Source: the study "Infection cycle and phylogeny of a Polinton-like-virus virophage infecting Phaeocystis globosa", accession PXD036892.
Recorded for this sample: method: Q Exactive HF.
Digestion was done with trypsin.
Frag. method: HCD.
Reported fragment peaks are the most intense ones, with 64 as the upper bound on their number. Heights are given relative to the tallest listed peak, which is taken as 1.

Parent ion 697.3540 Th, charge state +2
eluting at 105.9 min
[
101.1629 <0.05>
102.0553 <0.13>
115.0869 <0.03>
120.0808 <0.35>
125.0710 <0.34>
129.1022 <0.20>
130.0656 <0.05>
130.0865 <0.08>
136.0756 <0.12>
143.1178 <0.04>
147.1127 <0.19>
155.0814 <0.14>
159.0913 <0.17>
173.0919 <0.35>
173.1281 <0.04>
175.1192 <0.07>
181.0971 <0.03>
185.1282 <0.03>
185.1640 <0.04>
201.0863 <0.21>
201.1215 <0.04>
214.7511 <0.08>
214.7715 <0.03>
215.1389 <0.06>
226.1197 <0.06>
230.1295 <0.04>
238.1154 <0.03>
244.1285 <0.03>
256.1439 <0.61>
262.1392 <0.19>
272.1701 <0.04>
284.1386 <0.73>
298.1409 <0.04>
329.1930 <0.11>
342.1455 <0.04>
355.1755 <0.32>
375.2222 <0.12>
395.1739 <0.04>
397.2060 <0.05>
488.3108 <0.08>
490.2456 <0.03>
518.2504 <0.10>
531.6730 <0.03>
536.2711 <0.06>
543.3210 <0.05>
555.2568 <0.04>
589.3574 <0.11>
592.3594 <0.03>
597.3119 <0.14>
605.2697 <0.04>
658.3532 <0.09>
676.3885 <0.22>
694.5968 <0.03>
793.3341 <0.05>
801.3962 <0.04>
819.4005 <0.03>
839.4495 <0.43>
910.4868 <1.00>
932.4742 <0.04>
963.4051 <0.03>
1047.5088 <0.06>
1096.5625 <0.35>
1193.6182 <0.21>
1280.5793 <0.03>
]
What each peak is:
m/z 102.0553: imm. E
m/z 129.1022: y1-H2O
m/z 130.0865: y1-NH3
m/z 136.0756: imm. Y
m/z 147.1127: y1
m/z 159.0913: imm. W
m/z 173.0919: a2
m/z 201.0863: b2
m/z 215.1389: int. TL
m/z 244.1285: y2-H2O
m/z 256.1439: int. PW-CO
m/z 262.1392: y2
m/z 284.1386: int. PW
m/z 298.1409: b3
m/z 355.1755: int. PWA
m/z 375.2222: y3
m/z 488.3108: y4
m/z 555.2568: b5
m/z 589.3574: y5
m/z 597.3119: y10²⁺
m/z 605.2697: int. PWAYS
m/z 676.3885: y6
m/z 839.4495: y7
m/z 910.4868: y8
m/z 1096.5625: y9
m/z 1193.6182: y10
First choice: AEPWAYSTLLDK - 0.99
Modifications: none | Precursor error: +0.7 ppm | Intensity explained: 72% | Bond coverage: 10 of 11 | Specificity: one end was not made by the enzyme | Residues the ladder does not order: A1-E2